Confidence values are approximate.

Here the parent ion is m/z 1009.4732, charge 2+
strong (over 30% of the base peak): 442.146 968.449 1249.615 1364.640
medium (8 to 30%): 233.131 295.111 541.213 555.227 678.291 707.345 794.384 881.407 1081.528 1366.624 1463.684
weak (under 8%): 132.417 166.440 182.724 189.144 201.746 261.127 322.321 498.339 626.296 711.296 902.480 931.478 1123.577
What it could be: {"YMM(+15.99)IVDPAISSSGPAGSYR": 0.95}
Mods: oxidation on M3 | Backbone bonds with an ion: 10 of 18 | From protein: Lysosomal alpha-glucosidase (GAA, P10253) | Species: Homo sapiens | Measured neutral mass: 2016.932 Da | Residues whose order the peaks leave open: Y1-M2, P7-A8, G13-R19
Labelled peaks: 233.131: internal M(+15.99)I-CO, 261.127: internal M(+15.99)I, 295.111: b2, 442.146: b3, 555.227: b4, 707.345: y7, 794.384: y8, 881.407: y9, 968.449: y10, 1081.528: y11, 1249.615: y13, 1364.640: y14

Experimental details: The sample material stems from Homo sapiens. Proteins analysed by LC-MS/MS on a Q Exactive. The sample: method: Q Exactive, LC-MS/MS. Peptides were generated by digestion with trypsin. Dissociation method: HCD.